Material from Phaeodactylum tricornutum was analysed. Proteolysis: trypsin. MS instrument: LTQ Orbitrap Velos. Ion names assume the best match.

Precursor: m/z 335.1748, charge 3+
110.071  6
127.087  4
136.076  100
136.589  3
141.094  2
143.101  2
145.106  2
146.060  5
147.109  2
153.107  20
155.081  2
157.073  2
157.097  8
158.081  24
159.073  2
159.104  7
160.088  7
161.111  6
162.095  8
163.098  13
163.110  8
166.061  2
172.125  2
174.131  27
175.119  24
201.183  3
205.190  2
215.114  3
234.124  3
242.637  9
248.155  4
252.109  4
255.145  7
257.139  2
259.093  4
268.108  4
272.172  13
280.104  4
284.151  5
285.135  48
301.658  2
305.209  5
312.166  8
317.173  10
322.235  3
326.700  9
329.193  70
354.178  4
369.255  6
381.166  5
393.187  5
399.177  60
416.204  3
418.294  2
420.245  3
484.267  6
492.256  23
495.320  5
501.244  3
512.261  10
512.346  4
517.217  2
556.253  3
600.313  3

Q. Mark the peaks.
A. y1 175.119; y2 272.172; y2++ 136.589; y3 329.193; y4 492.256; b2 285.135; b3 399.177; b4 512.261; y2-NH3 255.145; y3-NH3 312.166; b3-H2O 381.166; a2 257.139; a4 484.267; internal GP-CO 127.087; internal GP 155.081; internal HN 252.109; H immonium 110.071; Y immonium 136.076

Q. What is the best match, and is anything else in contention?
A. FHNIYGPR
How sure: 0.99
Alternative assignments: -

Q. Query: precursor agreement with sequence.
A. Theoretical m/z 335.1751; mass error -1.0 ppm.